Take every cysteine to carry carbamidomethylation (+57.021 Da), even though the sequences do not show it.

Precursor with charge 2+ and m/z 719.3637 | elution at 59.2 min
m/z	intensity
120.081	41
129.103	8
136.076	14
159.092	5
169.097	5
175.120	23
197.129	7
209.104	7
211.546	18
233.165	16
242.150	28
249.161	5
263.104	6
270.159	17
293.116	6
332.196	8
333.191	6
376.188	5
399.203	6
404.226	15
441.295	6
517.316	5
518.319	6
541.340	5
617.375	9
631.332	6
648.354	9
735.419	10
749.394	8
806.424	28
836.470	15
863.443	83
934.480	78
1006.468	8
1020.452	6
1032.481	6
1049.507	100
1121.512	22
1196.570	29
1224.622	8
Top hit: AGLFDAGGTMLASAR, probability 0.99
Monoisotopic mass: 1436.7082 Da; Explained intensity: 69%; Cleavages seen: 11 of 14; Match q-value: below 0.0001; Protein match: Ribitol kinase (BruAb2_0911, Q576Y6); Residues: 17-31; Order taken from the database: A1-L3, S13-A14
Fragment matches: y1 175.120; y3 333.191; y4 404.226; y5 517.316; y6 648.354; y7 749.394; y8 806.424; y9 863.443; y10 934.480; y11 1049.507; y12 1196.570; b3 242.150; y6-NH3 631.332; y11-NH3 1032.481; int(FD) 263.104; int(LFD) 376.188; immonium F 120.081

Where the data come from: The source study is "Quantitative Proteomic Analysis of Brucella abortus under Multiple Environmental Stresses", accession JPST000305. Organism: Brucella abortus. Experimental condition: strain: 104-M; material: cells. Digestion of the proteins employed trypsin. The experiment used Q Exactive as its mass spectrometer.